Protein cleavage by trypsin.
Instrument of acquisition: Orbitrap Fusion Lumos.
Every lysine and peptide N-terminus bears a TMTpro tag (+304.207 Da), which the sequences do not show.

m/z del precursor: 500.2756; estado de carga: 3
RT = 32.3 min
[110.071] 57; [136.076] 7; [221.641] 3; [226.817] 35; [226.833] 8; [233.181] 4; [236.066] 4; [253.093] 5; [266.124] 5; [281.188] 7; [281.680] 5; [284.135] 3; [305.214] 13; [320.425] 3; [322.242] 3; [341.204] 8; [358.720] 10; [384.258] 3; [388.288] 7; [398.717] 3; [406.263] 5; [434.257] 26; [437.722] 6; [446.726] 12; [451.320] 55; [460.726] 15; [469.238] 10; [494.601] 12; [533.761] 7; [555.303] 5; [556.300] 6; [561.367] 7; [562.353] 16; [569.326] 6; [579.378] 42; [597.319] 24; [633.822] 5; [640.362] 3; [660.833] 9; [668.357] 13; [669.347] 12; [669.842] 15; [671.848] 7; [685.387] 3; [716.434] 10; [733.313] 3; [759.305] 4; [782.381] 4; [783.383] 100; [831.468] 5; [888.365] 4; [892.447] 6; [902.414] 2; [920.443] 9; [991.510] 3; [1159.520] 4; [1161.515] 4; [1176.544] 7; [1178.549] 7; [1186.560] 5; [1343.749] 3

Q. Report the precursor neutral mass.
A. The calculation (m/z − 1.00728) × 3 returns 1497.805 Da.

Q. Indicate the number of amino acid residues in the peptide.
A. The peptide has 7 residues.

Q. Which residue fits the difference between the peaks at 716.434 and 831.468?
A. For a gap of 115.034, the match is aspartate (D), with residue mass 115.027.

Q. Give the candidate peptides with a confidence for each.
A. EYADHQK
Certainty: 0.99

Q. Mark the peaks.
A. b4 (783.383) | Imm-H (110.071) | y1 (451.320) | y2 (579.378) | b1 (434.257) | b2 (597.319) | y2-NH3 (562.353) | b5^2 (460.726) | intact tag (305.214) | b3 (668.357) | precursor-NH3^3 (494.601) | y3 (716.434) | y3^2 (358.720) | b5 (920.443) | Imm-Y (136.076) | y2-H2O (561.367) | a5 (892.447) | a2 (569.326) | int. HQ (266.124) | y2-NH3^2 (281.680) | int. DH (253.093) | y4 (831.468) | a1 (406.263) | a3 (640.362)

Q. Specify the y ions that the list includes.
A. y1, y2, y3 and y4.

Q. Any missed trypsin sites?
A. None present.

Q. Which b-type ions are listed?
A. b1, b2, b3, b4 and b5.